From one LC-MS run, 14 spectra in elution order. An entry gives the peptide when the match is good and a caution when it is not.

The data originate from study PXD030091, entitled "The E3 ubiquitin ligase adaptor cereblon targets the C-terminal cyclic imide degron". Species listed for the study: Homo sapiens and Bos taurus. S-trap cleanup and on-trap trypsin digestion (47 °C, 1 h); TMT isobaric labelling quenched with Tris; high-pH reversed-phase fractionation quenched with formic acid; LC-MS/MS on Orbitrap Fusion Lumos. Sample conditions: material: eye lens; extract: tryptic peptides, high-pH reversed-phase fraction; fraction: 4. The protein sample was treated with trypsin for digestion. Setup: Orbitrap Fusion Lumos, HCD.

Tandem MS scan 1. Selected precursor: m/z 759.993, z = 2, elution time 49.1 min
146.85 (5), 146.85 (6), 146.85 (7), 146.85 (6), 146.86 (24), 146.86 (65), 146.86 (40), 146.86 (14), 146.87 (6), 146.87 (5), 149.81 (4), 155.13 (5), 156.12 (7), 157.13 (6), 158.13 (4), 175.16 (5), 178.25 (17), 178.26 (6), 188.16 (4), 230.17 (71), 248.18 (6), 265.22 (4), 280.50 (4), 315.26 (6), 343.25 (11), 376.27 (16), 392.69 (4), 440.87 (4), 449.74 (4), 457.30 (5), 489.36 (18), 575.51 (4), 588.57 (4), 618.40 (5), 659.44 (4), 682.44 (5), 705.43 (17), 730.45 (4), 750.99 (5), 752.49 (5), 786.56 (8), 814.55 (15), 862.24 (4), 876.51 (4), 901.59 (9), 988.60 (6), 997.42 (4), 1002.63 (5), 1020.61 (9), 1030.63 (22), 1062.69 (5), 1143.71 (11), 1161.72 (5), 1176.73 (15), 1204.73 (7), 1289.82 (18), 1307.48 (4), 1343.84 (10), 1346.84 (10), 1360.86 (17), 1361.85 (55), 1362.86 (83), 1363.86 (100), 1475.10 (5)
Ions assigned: 376.27 [y1], 489.36 [y2], 618.40 [y3], 705.43 [y4], 1062.69 [y5], 1176.73 [y6], 343.25 [b1], 457.30 [b2], 814.55 [b3], 901.59 [b4], 1030.63 [b5], 1143.71 [b6], 315.26 [a1], 786.56 [a3], 1002.63 [a5], 750.99 [parent-H2O^2], 230.17 [cleaved tag]
Top hit: (tmt)-LNK(tmt)SELK(tmt) [95%]

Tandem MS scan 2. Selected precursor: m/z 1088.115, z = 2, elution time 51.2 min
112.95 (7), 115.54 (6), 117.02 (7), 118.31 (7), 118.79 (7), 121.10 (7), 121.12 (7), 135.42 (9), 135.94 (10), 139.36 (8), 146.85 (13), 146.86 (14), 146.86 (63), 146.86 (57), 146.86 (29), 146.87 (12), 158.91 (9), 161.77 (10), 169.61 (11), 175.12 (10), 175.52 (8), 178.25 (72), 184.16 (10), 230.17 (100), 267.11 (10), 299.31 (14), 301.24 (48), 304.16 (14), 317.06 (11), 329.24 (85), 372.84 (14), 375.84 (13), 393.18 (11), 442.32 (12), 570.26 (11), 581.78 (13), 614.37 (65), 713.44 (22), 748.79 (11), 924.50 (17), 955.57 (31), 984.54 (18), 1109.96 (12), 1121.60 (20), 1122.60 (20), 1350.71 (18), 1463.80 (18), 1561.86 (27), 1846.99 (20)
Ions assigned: 175.12 [y1], 304.16 [y2], 570.26 [y4], 984.54 [y6], 1121.60 [y7], 1561.86 [y11], 1846.99 [y14], 329.24 [b1], 442.32 [b2], 614.37 [b4], 713.44 [b5], 955.57 [b7], 301.24 [a1], 230.17 [cleaved tag], 1122.60 [y7 isotope]
Top hit: (tmt)-VLGDVIEVHGK(tmt)HEER [99%]

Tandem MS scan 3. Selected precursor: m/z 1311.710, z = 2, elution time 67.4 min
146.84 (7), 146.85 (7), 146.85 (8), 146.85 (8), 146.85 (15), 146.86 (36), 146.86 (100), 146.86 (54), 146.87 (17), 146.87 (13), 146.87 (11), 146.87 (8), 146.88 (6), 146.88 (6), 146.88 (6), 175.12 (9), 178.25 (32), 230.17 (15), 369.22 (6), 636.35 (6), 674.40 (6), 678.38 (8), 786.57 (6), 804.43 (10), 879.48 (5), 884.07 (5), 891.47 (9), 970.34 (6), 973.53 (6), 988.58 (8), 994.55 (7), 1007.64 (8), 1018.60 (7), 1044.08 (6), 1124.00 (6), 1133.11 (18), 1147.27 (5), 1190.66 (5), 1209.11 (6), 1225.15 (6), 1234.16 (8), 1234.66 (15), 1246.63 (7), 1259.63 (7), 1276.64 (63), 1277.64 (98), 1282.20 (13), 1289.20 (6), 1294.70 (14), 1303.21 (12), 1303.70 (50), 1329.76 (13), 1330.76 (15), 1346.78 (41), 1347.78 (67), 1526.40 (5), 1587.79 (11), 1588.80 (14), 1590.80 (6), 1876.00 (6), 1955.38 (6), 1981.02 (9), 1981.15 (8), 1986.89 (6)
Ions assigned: 175.12 [y1], 804.43 [y7], 891.47 [y8], 1276.64 [y12], 1587.79 [y15], 678.38 [b3], 1346.78 [b7], 1018.60 [b4-NH3], 1329.76 [b7-NH3], 1303.21 [parent-NH3^2], 230.17 [cleaved tag], 1277.64 [y12 isotope], 1330.76 [b7-NH3 isotope], 1347.78 [b7 isotope], 1588.80 [y15 isotope]
Top hit: (tmt)-EYRK(tmt)PVDWGAASPAVQSFR [90%]

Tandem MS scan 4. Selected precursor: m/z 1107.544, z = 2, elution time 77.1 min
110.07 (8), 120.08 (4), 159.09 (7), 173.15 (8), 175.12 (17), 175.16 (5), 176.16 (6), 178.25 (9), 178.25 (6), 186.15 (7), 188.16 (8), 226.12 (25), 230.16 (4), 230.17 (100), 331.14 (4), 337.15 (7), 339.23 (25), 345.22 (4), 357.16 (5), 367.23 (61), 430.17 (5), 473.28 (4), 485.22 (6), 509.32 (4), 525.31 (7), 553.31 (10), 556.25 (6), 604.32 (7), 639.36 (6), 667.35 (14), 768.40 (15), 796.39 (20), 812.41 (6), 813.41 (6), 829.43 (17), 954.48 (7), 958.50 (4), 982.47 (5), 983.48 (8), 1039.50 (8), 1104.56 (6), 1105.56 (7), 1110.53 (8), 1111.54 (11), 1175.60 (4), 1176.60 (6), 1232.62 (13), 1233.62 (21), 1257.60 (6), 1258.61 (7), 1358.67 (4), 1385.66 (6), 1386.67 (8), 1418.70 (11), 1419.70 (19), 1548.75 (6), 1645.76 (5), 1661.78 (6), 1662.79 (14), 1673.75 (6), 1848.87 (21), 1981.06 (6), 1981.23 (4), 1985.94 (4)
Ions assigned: 175.12 [y1], 345.22 [y3], 473.28 [y4], 604.32 [y5], 829.43 [y7], 1104.56 [y9], 1175.60 [y10], 1232.62 [y11], 1418.70 [y12], 1661.78 [y14], 367.23 [b1], 553.31 [b2], 667.35 [b3], 796.39 [b4], 982.47 [b5], 1039.50 [b6], 1110.53 [b7], 1257.60 [b8], 1385.66 [b9], 812.41 [y7-NH3], 339.23 [a1], 525.31 [a2], 639.36 [a3], 768.40 [a4], 954.48 [a5], 226.12 [internal-QP], 331.14 [internal-MQA], 357.16 [internal-PQM], 430.17 [internal-WNE], 485.22 [internal-QPQM], 556.25 [internal-PQMQA], 110.07 [H immonium], 120.08 [F immonium], 159.09 [W immonium], 230.17 [cleaved tag], 1105.56 [y9 isotope], 1258.61 [b8 isotope], 1386.67 [b9 isotope]
Top hit: (tmt)-HWNEWGAFQPQMQAVR [99%]

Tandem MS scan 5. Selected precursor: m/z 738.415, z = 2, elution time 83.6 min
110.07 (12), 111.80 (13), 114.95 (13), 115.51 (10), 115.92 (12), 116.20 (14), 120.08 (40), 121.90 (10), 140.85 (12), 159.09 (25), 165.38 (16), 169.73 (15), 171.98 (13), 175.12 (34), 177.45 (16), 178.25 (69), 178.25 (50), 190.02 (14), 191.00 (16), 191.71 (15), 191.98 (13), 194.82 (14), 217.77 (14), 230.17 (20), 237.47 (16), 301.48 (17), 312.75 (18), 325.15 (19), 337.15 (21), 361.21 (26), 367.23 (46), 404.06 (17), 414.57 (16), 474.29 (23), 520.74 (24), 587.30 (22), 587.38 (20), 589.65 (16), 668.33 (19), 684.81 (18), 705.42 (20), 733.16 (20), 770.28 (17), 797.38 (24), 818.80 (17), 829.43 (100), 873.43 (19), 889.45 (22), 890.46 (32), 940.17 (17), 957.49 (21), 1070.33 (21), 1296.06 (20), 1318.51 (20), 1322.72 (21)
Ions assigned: no ion series assigned
Top hit: no peptide assigned

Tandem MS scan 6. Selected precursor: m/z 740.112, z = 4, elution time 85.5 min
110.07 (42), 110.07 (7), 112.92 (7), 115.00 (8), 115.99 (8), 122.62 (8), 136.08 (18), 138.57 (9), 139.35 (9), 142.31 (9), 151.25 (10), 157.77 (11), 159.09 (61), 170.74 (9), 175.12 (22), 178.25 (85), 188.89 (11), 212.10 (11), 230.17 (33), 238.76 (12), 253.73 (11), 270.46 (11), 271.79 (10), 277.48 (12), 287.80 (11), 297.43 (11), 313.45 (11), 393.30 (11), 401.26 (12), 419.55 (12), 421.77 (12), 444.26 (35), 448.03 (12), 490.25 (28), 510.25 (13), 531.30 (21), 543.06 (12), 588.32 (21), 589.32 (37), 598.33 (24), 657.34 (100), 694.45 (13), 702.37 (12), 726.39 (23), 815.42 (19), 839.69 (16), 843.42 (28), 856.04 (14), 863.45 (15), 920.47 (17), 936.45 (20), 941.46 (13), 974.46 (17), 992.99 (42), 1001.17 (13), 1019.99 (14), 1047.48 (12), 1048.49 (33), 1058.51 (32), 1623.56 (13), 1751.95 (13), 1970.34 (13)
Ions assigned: no ion series assigned
Top hit: unassigned

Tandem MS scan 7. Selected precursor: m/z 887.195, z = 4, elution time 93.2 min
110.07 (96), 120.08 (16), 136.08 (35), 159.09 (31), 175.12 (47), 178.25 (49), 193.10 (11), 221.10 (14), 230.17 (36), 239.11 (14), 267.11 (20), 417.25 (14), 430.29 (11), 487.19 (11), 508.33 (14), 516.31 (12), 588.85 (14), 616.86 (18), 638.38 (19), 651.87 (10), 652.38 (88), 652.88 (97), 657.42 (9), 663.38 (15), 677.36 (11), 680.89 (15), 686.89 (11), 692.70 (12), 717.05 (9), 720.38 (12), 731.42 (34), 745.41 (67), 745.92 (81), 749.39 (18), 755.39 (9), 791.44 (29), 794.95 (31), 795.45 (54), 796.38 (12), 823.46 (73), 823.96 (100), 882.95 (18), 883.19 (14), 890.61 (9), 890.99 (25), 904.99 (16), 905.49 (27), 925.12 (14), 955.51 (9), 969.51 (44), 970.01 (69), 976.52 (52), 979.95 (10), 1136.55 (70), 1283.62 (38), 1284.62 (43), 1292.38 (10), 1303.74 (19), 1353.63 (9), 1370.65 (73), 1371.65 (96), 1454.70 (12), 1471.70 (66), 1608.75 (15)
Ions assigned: 175.12 [y1], 417.25 [y3], 516.31 [y4], 663.38 [y5], 791.44 [y6], 976.52 [y8], 1136.55 [y9], 1283.62 [y10], 1370.65 [y11], 1471.70 [y12], 1608.75 [y13], 430.29 [b2], 508.33 [b5^2], 616.86 [b7^2], 1303.74 [b8], 652.38 [b8^2], 745.41 [b9^2], 794.95 [b10^2], 823.46 [b11^2], 904.99 [b12^2], 969.51 [b13^2], 1353.63 [y11-NH3], 882.95 [parent-NH3^4], 221.10 [internal-HT-H2O], 239.11 [internal-HT], 267.11 [internal-EH], 487.19 [internal-GYEH], 110.07 [H immonium], 120.08 [F immonium], 136.08 [Y immonium], 159.09 [W immonium], 230.17 [cleaved tag], 652.88 [b8^2 isotope], 745.92 [b9^2 isotope], 795.45 [b10^2 isotope], 823.96 [b11^2 isotope], 883.19 [parent-NH3^4 isotope], 905.49 [b12^2 isotope], 970.01 [b13^2 isotope], 1284.62 [y10 isotope], 1371.65 [y11 isotope]
Top hit: (tmt)-SLK(tmt)VEC(cam)GAWVGYEHTSFC(cam)GQQFVLER [99%]

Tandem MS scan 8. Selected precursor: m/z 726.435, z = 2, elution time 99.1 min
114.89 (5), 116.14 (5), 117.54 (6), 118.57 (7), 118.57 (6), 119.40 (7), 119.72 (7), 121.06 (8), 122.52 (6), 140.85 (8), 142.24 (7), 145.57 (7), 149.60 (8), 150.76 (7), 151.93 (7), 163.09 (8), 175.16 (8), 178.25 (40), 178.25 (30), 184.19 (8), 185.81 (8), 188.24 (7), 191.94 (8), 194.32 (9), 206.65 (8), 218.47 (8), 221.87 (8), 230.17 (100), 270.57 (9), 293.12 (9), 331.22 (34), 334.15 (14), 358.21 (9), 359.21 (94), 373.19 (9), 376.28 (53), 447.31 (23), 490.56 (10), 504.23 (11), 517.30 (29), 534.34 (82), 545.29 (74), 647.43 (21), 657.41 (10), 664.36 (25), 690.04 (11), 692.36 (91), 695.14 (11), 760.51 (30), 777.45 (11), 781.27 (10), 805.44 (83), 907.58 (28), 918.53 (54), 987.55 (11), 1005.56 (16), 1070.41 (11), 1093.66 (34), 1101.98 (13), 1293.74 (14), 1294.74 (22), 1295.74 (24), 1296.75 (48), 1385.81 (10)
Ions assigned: 376.28 [y1], 447.31 [y2], 534.34 [y3], 647.43 [y4], 760.51 [y5], 907.58 [y6], 1093.66 [y7], 359.21 [b1], 545.29 [b2], 692.36 [b3], 805.44 [b4], 918.53 [b5], 1005.56 [b6], 987.55 [b6-H2O], 331.22 [a1], 517.30 [a2], 664.36 [a3], 777.45 [a4], 334.15 [internal-WF], 230.17 [cleaved tag]
Top hit: (tmt)-EWFLLSAK(tmt) [99%]

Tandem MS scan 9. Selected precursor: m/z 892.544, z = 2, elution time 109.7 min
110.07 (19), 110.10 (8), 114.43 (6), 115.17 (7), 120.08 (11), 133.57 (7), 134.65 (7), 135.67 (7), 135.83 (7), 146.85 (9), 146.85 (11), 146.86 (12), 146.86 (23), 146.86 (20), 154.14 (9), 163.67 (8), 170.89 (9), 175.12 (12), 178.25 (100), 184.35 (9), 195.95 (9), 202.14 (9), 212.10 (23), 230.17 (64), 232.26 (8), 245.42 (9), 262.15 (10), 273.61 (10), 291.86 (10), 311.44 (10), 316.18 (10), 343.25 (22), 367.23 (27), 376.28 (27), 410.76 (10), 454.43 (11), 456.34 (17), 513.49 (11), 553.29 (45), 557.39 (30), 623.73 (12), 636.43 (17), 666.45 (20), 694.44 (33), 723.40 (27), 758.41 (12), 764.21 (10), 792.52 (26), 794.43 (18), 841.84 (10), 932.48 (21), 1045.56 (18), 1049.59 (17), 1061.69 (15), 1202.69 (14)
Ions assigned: 376.28 [y1], 636.43 [y3], 792.52 [y5], 1061.69 [y8], 367.23 [b1], 553.29 [b3], 723.40 [b5], 794.43 [b6], 1049.59 [b9], 110.07 [H immonium], 120.08 [F immonium], 230.17 [cleaved tag]
Top hit: (tmt)-HADGIAVVGVFLK(tmt) [99%]

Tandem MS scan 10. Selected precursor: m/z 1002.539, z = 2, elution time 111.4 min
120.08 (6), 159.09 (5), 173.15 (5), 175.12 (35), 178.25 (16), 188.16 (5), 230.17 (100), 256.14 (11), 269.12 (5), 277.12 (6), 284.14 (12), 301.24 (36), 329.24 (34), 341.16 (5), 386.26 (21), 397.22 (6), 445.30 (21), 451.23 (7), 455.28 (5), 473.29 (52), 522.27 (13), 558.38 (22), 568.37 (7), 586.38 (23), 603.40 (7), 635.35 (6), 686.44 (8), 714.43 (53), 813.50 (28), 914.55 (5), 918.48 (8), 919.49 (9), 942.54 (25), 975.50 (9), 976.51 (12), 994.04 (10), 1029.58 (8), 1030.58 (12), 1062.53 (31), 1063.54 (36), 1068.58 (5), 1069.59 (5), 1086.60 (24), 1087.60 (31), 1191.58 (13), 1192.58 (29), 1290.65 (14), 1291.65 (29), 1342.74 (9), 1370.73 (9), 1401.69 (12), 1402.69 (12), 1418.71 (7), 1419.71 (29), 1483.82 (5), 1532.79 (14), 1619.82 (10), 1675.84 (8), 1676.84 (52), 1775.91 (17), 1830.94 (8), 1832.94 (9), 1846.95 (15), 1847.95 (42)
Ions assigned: 175.12 [y1], 451.23 [y3], 522.27 [y4], 635.35 [y5], 918.48 [y7], 975.50 [y8], 1062.53 [y9], 1191.58 [y10], 1290.65 [y11], 1418.71 [y12], 1675.84 [y15], 329.24 [b1], 386.26 [b2], 473.29 [b3], 586.38 [b4], 714.43 [b5], 813.50 [b6], 942.54 [b7], 1029.58 [b8], 1086.60 [b9], 455.28 [b3-H2O], 568.37 [b4-H2O], 1068.58 [b9-H2O], 301.24 [a1], 445.30 [a3], 558.38 [a4], 686.44 [a5], 914.55 [a7], 994.04 [parent-NH3^2], 256.14 [internal-PW-CO], 277.12 [internal-FE], 284.14 [internal-PW], 341.16 [internal-GPW], 397.22 [internal-PWL], 120.08 [F immonium], 159.09 [W immonium], 230.17 [cleaved tag], 919.49 [y7 isotope], 1063.54 [y9 isotope], 1069.59 [b9-H2O isotope], 1087.60 [b9 isotope]
Top hit: (tmt)-VGSIQVESGPWLAFER [99%]

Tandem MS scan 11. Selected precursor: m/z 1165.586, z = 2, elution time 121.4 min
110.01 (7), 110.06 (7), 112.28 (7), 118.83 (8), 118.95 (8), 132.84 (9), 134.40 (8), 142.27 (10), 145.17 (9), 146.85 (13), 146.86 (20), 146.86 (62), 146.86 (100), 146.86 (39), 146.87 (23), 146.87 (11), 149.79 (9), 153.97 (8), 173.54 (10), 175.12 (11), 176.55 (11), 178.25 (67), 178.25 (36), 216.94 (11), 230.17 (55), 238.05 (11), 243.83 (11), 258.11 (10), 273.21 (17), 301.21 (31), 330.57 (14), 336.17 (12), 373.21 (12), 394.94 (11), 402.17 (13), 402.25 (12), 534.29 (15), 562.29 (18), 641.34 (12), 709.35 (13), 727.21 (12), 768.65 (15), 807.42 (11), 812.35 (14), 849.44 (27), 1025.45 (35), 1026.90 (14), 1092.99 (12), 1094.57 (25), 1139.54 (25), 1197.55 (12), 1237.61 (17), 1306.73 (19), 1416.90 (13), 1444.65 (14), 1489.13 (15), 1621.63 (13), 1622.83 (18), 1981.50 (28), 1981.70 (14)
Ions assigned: 175.12 [y1], 849.44 [y7], 301.21 [b1], 402.25 [b2], 562.29 [b3], 709.35 [b4], 1025.45 [b7], 1237.61 [b9], 273.21 [a1], 534.29 [a3], 230.17 [cleaved tag]
Top hit: (tmt)-ATC(cam)FNSDIVLMPELSTFR [90%]

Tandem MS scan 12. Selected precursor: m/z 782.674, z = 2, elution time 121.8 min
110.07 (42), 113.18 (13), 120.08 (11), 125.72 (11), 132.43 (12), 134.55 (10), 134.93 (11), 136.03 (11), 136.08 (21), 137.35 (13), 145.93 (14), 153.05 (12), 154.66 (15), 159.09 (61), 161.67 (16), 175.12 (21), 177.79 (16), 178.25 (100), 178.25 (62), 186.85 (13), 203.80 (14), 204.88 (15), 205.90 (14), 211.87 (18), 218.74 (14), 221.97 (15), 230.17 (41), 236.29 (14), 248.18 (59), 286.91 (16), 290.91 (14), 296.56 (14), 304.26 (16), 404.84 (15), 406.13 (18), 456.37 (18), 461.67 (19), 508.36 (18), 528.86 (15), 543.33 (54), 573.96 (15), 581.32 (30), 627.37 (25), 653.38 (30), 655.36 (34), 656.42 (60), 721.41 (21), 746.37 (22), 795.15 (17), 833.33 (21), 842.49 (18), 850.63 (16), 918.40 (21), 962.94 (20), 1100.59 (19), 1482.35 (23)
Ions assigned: no ion series assigned
Top hit: unknown

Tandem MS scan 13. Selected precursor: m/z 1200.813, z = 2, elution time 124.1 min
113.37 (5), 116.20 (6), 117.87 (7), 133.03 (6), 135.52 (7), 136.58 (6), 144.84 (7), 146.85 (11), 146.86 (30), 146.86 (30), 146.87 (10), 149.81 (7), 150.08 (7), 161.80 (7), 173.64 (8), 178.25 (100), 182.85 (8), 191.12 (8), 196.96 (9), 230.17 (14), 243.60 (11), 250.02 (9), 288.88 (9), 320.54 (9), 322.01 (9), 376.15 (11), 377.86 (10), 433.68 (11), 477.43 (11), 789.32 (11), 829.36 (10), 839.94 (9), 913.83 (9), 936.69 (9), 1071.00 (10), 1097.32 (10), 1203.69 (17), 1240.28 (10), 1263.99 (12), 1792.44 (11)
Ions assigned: no ion series assigned
Top hit: unknown

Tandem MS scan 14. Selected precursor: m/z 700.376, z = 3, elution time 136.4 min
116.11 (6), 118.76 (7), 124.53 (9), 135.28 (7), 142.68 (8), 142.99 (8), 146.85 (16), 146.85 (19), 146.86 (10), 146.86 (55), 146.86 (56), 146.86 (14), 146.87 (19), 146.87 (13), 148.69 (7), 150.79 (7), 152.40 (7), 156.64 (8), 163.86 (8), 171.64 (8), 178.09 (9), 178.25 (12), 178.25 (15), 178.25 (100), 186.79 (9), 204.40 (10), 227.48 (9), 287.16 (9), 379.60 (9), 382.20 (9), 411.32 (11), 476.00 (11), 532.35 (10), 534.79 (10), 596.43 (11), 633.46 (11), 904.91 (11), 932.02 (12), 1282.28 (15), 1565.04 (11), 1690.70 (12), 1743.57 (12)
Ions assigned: no ion series assigned
Top hit: unidentified